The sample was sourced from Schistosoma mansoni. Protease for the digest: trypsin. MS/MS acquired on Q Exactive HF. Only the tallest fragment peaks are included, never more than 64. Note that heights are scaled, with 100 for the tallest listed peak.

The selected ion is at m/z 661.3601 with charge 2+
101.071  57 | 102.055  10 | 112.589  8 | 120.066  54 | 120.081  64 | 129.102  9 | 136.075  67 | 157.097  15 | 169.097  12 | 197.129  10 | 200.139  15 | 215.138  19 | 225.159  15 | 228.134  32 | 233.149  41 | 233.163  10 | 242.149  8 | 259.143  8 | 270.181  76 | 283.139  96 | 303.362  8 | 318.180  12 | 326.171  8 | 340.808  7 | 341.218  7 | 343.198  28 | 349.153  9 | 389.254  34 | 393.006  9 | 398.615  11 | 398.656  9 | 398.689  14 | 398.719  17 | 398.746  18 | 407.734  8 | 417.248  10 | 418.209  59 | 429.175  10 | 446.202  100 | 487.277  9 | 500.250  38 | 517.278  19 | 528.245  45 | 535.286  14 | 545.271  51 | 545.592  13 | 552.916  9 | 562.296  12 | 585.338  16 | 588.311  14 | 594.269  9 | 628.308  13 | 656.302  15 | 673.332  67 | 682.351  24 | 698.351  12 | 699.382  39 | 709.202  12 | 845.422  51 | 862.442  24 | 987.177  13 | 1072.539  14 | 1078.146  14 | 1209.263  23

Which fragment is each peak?
120.066,y1 +T
233.149,y2 +L
157.097,b2 +VG
270.181,b3 +L
417.248,b4 +F
585.338,b6 +PA
699.382,b7 +N
862.442,b8 +Y
102.055,y1-H2O
215.138,y2-H2O
343.198,y3-H2O
682.351,b7-NH3
845.422,b8-NH3
1072.539,b10-NH3
129.102,a2
389.254,a4
283.139,int(PAN)
318.180,int(GLF)
341.218,int(VQL)
349.153,int(ANY)
446.202,int(PANY)
545.271,int(PANYV)
673.332,int(PANYVQ)
101.071,imm Q
120.081,imm F
136.075,imm Y

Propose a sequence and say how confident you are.
  VGLFPANYVQLT, 0.99

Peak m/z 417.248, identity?
m/z 417.248 is due to b4, that is, the first 4 residues (VGLF), charge 1+.

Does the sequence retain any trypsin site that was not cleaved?
None were missed.

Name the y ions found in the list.
y1 and y2.

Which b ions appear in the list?
b2, b3, b4, b6, b7 and b8.